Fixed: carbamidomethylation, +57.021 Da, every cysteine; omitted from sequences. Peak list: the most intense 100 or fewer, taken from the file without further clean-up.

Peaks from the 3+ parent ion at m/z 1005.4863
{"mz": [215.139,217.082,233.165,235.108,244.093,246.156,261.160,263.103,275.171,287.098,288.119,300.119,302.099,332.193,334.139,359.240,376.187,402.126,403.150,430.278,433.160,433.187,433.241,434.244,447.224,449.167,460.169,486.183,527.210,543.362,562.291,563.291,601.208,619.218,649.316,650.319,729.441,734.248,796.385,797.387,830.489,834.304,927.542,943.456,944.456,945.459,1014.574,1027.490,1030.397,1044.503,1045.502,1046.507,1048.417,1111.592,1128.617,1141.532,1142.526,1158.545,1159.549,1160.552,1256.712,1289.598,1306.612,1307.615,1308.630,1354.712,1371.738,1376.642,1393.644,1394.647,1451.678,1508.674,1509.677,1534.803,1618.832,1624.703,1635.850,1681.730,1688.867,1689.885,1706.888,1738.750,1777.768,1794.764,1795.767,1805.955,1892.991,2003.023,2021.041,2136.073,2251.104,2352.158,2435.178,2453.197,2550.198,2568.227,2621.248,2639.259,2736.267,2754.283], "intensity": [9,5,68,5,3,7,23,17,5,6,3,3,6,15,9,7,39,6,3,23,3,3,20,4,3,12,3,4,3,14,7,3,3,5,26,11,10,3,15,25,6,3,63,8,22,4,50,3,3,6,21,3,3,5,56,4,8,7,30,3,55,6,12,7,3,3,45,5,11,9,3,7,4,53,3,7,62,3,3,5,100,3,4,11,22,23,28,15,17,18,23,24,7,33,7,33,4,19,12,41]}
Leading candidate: IFDADTTDDQSVATYDKNSPTWIALAR (99%)
PTMs: none
Monoisotopic mass: 3013.4305 Da
Error: +2.2 ppm
Share of listed intensity explained: 72%
Bonds covered: 24 of 26
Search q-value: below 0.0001
Stretches of unproven order: I1-F2, A26-R27
Peak assignments: y15 1706.89 | a2 233.17 | y8 927.54 | y14 1635.85 | y10 1128.62 | y11 1256.71 | y13 1534.80 | y9 1014.57 | y12 1371.74 | y25 2754.28 | b3 376.19 | y23 2568.23 | y22 2453.20 | y17 1892.99 | y21 2352.16 | y4 430.28 | b2 261.16 | y16 1805.96 | y20 2251.10 | y24 2639.26 | y19 2136.07 | y18 2021.04 | int FD 263.10 | y18-H2O 2003.02 | y5 543.36 | int FDAD 449.17 | y25-H2O 2736.27 | y6 729.44 | int FDA 334.14 | y3 359.24 | y23-H2O 2550.20 | y2 246.16 | y22-H2O 2435.18 | y7 830.49 | int DAD 302.10 | b25-NH3²⁺ 1376.64 | y10-NH3 1111.59 | int FD-CO 235.11 | int DT 217.08 | y24-H2O 2621.25 | y14-NH3 1618.83 | int DQ 244.09 | y15-H2O 1688.87 | y12-NH3 1354.71 | int ADT 288.12 | int DTTD 433.16 | b4 447.22 | int TDDQ 460.17

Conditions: Biological source: Schistosoma mansoni. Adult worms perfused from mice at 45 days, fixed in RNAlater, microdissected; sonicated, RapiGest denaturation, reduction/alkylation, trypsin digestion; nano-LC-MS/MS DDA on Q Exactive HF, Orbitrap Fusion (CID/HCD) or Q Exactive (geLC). Sample details: material: esophageal fragment; time: adult, 45 days after mouse infection. Digestion: trypsin.